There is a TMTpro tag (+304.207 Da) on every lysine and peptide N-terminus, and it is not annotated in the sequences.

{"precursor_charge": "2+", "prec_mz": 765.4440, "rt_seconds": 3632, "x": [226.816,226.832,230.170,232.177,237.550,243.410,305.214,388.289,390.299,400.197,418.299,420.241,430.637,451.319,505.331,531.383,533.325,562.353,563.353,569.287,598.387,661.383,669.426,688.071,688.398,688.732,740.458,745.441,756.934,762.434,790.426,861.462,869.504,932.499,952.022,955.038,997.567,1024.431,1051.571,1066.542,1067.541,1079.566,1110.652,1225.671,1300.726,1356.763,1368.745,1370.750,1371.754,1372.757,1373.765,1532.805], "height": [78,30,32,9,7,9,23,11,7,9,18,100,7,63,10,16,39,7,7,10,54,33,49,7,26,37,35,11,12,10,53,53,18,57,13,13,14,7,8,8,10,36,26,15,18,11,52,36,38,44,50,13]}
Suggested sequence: DIQEAAFK
How sure: secure, 99%
Elemental formula: C57[13C]14H114N12[15N]4O20 | Monoisotopic mass: 1528.8746 Da | Mass error: -0.8 ppm | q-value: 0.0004 | Protein: Penicillin-binding protein (Bd2460, Q6MKD9) | Species: Bdellovibrio bacteriovorus | Precursor neutral mass: 1528.873 Da | Order not fixed by the main ion series: none
Fragment matches: 420.241 b1, 451.319 y1, 932.499 b6, 598.387 y2, 790.426 b4, 861.462 b5, 669.426 y3, 533.325 b2, 1079.566 b7, 740.458 y4, 661.383 b3, 1110.652 y7, 305.214 cleaved tag, 869.504 y5, 997.567 y6, 756.934 precursor-NH3++, 505.331 a2, 762.434 a4, 1051.571 a7

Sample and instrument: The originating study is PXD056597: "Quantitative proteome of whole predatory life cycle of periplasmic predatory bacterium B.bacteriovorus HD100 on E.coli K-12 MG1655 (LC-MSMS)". The sample is from Bdellovibrio bacteriovorus HD100. Recorded for this sample: strain: HD100 and K-12 MG1655; material: cell pellet; genotype: wild type; medium: Ca/HEPES buffer. Digestion enzyme: trypsin. Instrument: Orbitrap Fusion Lumos.